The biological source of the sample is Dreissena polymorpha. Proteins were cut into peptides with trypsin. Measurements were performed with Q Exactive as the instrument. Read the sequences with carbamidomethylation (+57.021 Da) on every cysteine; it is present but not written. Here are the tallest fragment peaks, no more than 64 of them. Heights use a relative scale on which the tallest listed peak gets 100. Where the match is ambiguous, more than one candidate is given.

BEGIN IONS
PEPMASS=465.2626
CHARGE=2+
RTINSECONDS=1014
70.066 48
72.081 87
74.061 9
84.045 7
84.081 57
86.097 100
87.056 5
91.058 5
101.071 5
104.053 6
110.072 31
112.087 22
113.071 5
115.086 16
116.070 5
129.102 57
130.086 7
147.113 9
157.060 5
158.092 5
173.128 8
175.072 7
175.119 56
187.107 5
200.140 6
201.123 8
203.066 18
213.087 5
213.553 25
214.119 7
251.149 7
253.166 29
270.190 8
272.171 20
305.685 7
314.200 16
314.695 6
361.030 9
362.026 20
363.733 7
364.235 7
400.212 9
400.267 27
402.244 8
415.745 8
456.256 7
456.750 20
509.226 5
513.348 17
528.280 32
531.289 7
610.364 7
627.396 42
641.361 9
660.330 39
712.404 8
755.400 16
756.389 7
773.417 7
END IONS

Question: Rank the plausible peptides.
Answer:
  LREELNR: 0.95

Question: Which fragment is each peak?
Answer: 86.10 -> immonium L/I, 175.12 -> y(1), 660.33 -> y(5), 528.28 -> b(4), 253.17 -> b(2)-NH3, 112.09 -> immonium R-NH3, 456.75 -> prec-NH3²⁺, 755.40 -> b(6), 400.21 -> y(6)-NH3²⁺, 641.36 -> b(5), 402.24 -> y(3), 270.19 -> b(2), 531.29 -> y(4), 456.26 -> prec-H2O²⁺, 84.05 -> immonium E-H2O, 158.09 -> y(1)-NH3, 87.06 -> immonium N

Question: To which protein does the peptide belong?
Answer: V-type proton ATPase subunit C (DPMN_015319, A0A9D4S624), residues 331 to 337.